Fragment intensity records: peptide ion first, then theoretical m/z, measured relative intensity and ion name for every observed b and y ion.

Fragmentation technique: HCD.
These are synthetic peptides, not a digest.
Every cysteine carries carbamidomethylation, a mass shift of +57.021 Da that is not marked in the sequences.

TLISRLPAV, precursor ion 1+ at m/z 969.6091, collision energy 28
-----
> 215.139;10 b2+
> 286.176;23 y3+
> 328.223;12 b3+
> 399.260;11 y4+
> 555.361;4 y5+
> 571.356;100 b5+
> 684.440;87 b6+
> 755.477;5 y7+
> 852.530;21 b8+
-----

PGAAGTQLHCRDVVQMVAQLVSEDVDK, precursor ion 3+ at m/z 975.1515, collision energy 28
-----
> 147.113;28 y1+
> 155.081;15 b2+
> 226.119;28 b3+
> 262.140;26 y2+
> 297.156;21 b4+
> 361.208;20 y3+
> 455.225;7 b6+
> 476.235;15 y4+
> 583.283;6 b7+
> 605.278;7 y5+
> 632.796;32 b12++
> 682.330;55 b13++
> 692.310;61 y6+
> 696.367;13 b8+
> 731.865;68 b14++
> 791.378;50 y7+
> 795.894;86 b15++
> 833.426;21 b9+
> 861.414;83 b16++
> 904.462;45 y8+
> 910.948;100 b17++
> 946.467;69 b18++
> 965.999;27 y17++
> 1010.496;68 b19++
> 1032.521;36 y9+
> 1046.014;22 y18++
> 1067.038;45 b20++
> 1103.558;76 y10+
> 1114.544;19 y19++
> 1116.572;22 b21++
> 1160.089;14 b22++
> 1171.086;18 y20++
> 1202.626;36 y11+
> 1235.115;15 y21++
> 1282.123;19 b24++
> 1285.639;14 y22++
> 1314.149;21 y23++
> 1331.657;25 b25++
> 1333.667;34 y12+
> 1349.668;8 y24++
> 1363.654;14 b13+
> 1389.171;13 b26++
> 1413.697;15 y26++
> 1461.725;10 y13+
> 1462.722;25 b14+
> 1560.794;10 y14+
-----

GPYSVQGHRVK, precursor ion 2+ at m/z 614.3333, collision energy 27
-----
> 147.113;9 y1+
> 155.081;24 b2+
> 246.181;19 y2+
> 318.145;22 b3+
> 362.714;2 y6++
> 402.282;22 y3+
> 405.177;15 b4+
> 412.248;3 y7++
> 455.764;33 y8++
> 491.746;36 b9++
> 504.245;12 b5+
> 537.296;17 y9++
> 539.341;16 y4+
> 541.281;59 b10++
> 585.823;20 y10++
> 596.363;71 y5+
> 632.304;11 b6+
> 724.421;100 y6+
> 823.490;33 y7+
> 826.384;14 b8+
> 910.522;54 y8+
> 982.485;16 b9+
> 1073.585;18 y9+
> 1081.554;7 b10+
-----

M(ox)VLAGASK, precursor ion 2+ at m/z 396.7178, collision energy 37
-----
> 147.113;70 y1+
> 234.145;100 y2+
> 247.111;29 b2+
> 305.182;27 y3+
> 360.195;14 b3+
> 362.203;76 y4+
> 433.241;72 y5+
> 546.325;53 y6+
> 645.393;5 y7+
-----

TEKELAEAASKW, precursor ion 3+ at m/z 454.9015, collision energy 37
-----
> 205.097;21 y1+
> 231.098;38 b2+
> 244.621;3 b4++
> 246.134;10 y4++
> 281.653;5 y5++
> 301.163;1 b5++
> 333.192;100 y2+
> 336.682;3 b6++
> 359.193;18 b3+
> 401.203;2 b7++
> 420.224;96 y3+
> 488.235;83 b4+
> 491.261;81 y4+
> 562.298;63 y5+
> 566.803;2 y10++
> 601.319;41 b5+
> 672.356;32 b6+
> 691.341;16 y6+
> 762.378;5 y7+
> 801.399;10 b7+
> 872.436;1 b8+
> 875.462;2 y8+
> 1004.505;2 y9+
-----

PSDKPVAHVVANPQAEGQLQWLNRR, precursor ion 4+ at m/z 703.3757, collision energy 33
-----
> 175.119;14 y1+
> 185.092;13 b2+
> 300.119;13 b3+
> 416.719;80 b8++
> 428.214;10 b4+
> 466.253;68 b9++
> 515.788;19 b10++
> 532.618;21 y13+++
> 551.306;15 b11++
> 557.317;3 y8++
> 585.828;20 y9++
> 624.335;4 b6+
> 650.349;5 y10++
> 685.868;26 y11++
> 695.372;11 b7+
> 706.043;7 y18+++
> 729.723;3 y19+++
> 749.897;10 y12++
> 789.413;7 b22+++
> 795.096;24 y21+++
> 798.424;100 y13++
> 832.431;12 b8+
> 837.795;11 y22+++
> 855.445;47 y14++
> 890.964;73 y15++
> 905.148;7 y24+++
> 931.500;6 b9+
> 940.498;86 y16++
> 990.032;32 y17++
> 1058.562;7 y18++
> 1094.080;6 y19++
> 1192.141;5 y21++
> 1215.648;5 b12+
-----

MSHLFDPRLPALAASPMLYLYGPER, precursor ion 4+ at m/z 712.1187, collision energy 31
-----
> 175.119;23 y1+
> 356.139;13 b3+
> 401.214;14 y3+
> 458.236;70 y4+
> 460.248;4 b12+++
> 469.223;13 b4+
> 619.816;3 y10++
> 621.299;100 y5+
> 633.327;7 b11++
> 689.869;16 b12++
> 725.387;18 b13++
> 731.318;41 b6+
> 734.383;41 y6+
> 760.906;22 b14++
> 804.422;41 b15++
> 852.948;11 b16++
> 897.446;40 y7+
> 905.476;7 y24+++
> 918.468;26 b17++
> 975.010;12 b18++
> 1010.531;11 y8+
> 1056.542;4 b19++
> 1097.556;5 b9+
> 1141.571;4 y9+
> 1238.624;4 y10+
> 1265.646;3 b11+
> 1520.804;3 b14+
> 1607.836;4 b15+
-----

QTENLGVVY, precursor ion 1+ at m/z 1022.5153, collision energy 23
-----
> 230.114;3 b2+
> 281.150;2 y2+
> 359.156;4 b3+
> 380.218;1 y3+
> 437.239;1 y4+
> 473.199;15 b4+
> 550.324;6 y5+
> 586.283;45 b5+
> 643.305;23 b6+
> 664.366;10 y6+
> 742.373;100 b7+
> 793.409;5 y7+
> 841.441;81 b8+
> 894.457;1 y8+
-----

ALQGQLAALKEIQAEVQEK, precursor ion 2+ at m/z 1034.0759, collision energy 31
-----
> 147.113;22 y1+
> 185.128;45 b2+
> 276.155;58 y2+
> 313.187;70 b3+
> 370.208;54 b4+
> 404.214;75 y3+
> 498.267;74 b5+
> 503.282;100 y4+
> 562.327;6 b11++
> 601.325;3 y10++
> 611.351;55 b6+
> 632.325;43 y5+
> 657.867;2 y11++
> 682.388;49 b7+
> 682.898;9 b13++
> 693.385;5 y12++
> 703.362;69 y6+
> 718.417;12 b14++
> 728.904;7 y13++
> 753.425;58 b8+
> 782.938;14 b15++
> 785.446;16 y14++
> 831.421;51 y7+
> 849.475;19 y15++
> 866.509;35 b9+
> 877.986;47 y16++
> 942.015;39 y17++
> 944.505;49 y8+
> 961.023;6 b18++
> 994.604;6 b10+
> 998.557;11 y18++
> 1073.547;75 y9+
> 1123.647;38 b11+
> 1201.642;87 y10+
> 1236.731;34 b12+
> 1314.726;72 y11+
> 1364.790;17 b13+
> 1385.763;83 y12+
> 1435.827;7 b14+
> 1456.801;91 y13+
> 1564.869;17 b15+
> 1569.885;44 y14+
> 1663.938;16 b16+
> 1697.943;4 y15+
> 1754.965;20 y16+
> 1791.996;5 b17+
-----

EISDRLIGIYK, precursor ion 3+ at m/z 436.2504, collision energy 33
-----
> 147.113;62 y1+
> 212.134;1 y3++
> 240.644;1 y4++
> 243.134;3 b2+
> 297.186;1 y5++
> 310.176;100 y2+
> 423.260;6 y3+
> 431.779;13 y7++
> 480.282;59 y4+
> 489.293;14 y8++
> 532.809;96 y9++
> 589.351;4 y10++
> 593.366;9 y5+
> 601.294;1 b5+
> 706.450;2 y6+
> 714.378;1 b6+
> 884.484;1 b8+
-----